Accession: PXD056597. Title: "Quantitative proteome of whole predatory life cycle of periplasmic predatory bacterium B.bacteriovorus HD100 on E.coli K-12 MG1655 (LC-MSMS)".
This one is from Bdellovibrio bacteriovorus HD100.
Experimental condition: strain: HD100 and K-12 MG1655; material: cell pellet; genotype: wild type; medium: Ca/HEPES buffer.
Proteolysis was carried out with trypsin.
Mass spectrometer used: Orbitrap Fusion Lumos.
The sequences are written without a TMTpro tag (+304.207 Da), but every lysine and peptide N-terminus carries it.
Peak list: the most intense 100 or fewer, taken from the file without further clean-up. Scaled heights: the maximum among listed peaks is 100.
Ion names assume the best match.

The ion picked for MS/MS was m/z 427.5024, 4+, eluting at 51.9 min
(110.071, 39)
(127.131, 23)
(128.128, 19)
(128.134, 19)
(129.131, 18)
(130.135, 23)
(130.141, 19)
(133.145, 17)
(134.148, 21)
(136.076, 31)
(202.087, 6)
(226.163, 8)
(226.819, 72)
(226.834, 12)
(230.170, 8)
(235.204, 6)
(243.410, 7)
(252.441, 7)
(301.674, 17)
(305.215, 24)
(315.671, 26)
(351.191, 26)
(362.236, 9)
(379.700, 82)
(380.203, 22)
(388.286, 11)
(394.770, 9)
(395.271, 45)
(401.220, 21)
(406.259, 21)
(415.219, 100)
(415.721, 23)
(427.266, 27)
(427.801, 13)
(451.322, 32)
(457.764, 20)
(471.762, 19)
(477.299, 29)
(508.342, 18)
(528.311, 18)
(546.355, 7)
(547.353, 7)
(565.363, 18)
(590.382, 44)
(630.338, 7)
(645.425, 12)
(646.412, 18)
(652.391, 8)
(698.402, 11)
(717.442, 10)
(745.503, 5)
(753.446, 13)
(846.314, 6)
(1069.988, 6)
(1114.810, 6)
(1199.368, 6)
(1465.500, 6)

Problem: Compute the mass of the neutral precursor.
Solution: From (m/z − 1.00728) × 4 we get 1705.980 Da.

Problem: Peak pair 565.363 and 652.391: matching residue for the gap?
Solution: A difference of 87.028 is observed; it matches serine (S), residue mass 87.032.

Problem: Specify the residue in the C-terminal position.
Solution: Lysine, K.

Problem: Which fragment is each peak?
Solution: 451.322 (y1 +K), 226.163 (y1++), 508.342 (y2 +G), 565.363 (y3 +G), 652.391 (y4 +S), 630.338 (b3 +MGH), 315.671 (b3++), 351.191 (b4++ +A), 379.700 (b5++ +G), 415.219 (b6++ +A), 471.762 (b7++ +I), 528.311 (b8++ +I), 547.353 (y3-H2O), 110.071 (imm. H), 305.215 (whole tag), 127.131 (reporter), 128.128 (reporter), 128.134 (reporter), 129.131 (reporter), 130.135 (reporter), 130.141 (reporter), 133.145 (reporter), 134.148 (reporter), 380.203 (b5++ isotope), 415.721 (b6++ isotope)

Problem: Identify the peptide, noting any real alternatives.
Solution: MGHAGAIISGGK
Estimated probability: 0.99
Other possibilities: -

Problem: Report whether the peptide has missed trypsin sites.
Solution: None present.

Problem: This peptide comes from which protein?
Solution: Succinate--CoA ligase [ADP-forming] subunit alpha (sucD, Q6MGW0), residues 245 to 256.

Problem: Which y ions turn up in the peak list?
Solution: y1, y2, y3 and y4.

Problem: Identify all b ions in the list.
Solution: b3, b4, b5, b6, b7 and b8.